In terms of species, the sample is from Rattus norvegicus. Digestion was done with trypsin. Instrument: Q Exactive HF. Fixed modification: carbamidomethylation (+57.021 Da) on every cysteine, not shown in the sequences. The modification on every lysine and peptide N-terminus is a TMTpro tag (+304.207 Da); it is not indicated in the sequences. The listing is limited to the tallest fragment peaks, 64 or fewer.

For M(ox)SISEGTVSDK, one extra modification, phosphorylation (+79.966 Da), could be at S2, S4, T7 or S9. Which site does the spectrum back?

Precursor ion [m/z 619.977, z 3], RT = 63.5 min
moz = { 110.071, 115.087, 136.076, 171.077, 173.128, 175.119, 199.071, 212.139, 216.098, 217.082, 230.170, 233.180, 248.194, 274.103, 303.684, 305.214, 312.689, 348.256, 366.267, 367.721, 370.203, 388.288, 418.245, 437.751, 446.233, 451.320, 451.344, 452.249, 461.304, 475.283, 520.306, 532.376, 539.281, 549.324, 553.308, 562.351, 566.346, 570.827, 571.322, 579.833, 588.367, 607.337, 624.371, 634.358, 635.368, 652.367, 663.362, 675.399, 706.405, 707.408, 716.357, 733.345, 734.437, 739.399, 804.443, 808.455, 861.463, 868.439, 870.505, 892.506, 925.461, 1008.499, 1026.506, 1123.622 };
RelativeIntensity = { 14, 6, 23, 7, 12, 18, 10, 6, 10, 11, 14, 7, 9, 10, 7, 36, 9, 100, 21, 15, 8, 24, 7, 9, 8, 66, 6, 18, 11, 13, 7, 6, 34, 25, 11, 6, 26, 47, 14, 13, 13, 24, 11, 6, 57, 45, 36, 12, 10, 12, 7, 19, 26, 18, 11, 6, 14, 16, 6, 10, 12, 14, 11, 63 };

It is S9, and not T7, that fits y3 at 733.345 and b7 at 1026.506. Modification at S9 explains y3 at 733.345, b4 at 739.399 and b5 at 868.439; modification at S4 does not. Modification at S9 explains b2 at 539.281, b3 at 652.367 and y3 at 733.345; modification at S2 does not. S9 is the modified position, so the peptide reads M(ox)SISEGTVS(ph)DK.

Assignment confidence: confident, 99%
Matched peaks: 451.320: y1; 566.346: y2; 733.345: y3; 452.249: b1; 539.281: b2; 652.367: b3; 739.399: b4; 868.439: b5; 925.461: b6; 1026.506: b7; 549.324: y2-NH3; 635.368: y3-H3PO4; 734.437: y4-H3PO4; 367.721: y4-H3PO4++; 418.245: y5-H3PO4++; 892.506: y6-H3PO4; 475.283: b2-CH4SO; 588.367: b3-CH4SO; 634.358: b3-H2O; 675.399: b4-CH4SO; 804.443: b5-CH4SO; 861.463: b6-CH4SO; 1008.499: b7-H2O; 624.371: a3; 274.103: internal SEG; 305.214: cleaved tag